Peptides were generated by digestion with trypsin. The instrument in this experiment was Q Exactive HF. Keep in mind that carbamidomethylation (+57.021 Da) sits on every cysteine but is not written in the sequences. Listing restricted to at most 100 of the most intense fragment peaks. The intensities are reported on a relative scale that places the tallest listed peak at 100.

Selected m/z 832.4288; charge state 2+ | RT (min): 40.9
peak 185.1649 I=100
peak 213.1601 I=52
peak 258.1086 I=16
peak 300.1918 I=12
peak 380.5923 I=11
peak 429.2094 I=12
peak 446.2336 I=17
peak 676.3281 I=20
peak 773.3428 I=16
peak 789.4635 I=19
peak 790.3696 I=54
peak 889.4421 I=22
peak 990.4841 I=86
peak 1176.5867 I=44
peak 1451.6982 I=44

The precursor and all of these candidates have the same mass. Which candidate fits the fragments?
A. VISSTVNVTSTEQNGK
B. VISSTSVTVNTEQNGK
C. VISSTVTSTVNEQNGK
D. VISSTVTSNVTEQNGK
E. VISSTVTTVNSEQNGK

Select B (VISSTSVTVNTEQNGK).

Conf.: 99%
Assigned peaks:
185.1649 → a(2)
213.1601 → b(2)
258.1086 → int. EQ
300.1918 → b(3)
429.2094 → y(4)-NH3
446.2336 → y(4)
676.3281 → y(6)
773.3428 → y(7)-NH3
790.3696 → y(7)
889.4421 → y(8)
990.4841 → y(9)
1176.5867 → y(11)
1451.6982 → y(14)